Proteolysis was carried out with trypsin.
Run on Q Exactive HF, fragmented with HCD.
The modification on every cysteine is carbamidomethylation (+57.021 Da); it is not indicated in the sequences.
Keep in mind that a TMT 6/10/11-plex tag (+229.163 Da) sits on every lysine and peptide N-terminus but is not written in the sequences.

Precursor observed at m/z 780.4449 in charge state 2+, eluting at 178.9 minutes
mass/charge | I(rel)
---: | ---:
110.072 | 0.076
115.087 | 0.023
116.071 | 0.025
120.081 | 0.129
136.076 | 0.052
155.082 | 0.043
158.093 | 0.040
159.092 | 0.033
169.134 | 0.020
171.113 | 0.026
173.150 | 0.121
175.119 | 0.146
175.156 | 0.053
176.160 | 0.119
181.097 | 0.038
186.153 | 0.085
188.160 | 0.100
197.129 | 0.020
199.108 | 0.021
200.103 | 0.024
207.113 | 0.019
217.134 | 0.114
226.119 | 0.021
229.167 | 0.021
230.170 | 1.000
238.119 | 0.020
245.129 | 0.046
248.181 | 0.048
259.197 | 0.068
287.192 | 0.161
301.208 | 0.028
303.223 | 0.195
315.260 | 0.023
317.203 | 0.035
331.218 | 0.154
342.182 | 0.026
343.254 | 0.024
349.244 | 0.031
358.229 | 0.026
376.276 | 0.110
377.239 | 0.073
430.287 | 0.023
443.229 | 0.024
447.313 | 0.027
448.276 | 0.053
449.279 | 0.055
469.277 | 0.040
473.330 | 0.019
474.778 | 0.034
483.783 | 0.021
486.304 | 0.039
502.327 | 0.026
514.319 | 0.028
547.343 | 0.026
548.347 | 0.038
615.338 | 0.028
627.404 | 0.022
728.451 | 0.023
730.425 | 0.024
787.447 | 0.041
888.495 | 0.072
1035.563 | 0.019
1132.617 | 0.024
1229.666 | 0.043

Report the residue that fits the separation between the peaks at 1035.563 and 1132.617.
Taking the difference yields 97.054, in agreement with proline (P), residue mass 97.053.

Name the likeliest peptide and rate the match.
TPPFTGPFPTLR (confident, 99%)

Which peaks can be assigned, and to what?
230.170	tag ion
303.223	a(1)
331.218	b(1)
175.119	y(1)
120.081	imm. F
888.495	y(8)
1229.666	y(11)
787.447	y(7)
469.277	y(4)-17
158.093	y(1)-17
486.304	y(4)
615.338	y(11)^2+
342.182	internal PPF
730.425	y(6)
443.229	internal PPFT
1132.617	y(10)
1035.563	y(9)

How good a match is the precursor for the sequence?
Compared with the calculated m/z (780.4428), the error amounts to +2.7 ppm.

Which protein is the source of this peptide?
Peptidase C1A papain C-terminal domain-containing protein (EHUX00137_LOCUS47847, A0A7S3U3J4), residues 631 to 642; the same sequence is also encoded elsewhere (other genes: 1).

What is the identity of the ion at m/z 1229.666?
Ion: y(11). m/z: 1229.666. Corresponds to the last 11 residues (PPFTGPFPTLR), charge 1+.

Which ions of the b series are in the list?
b1.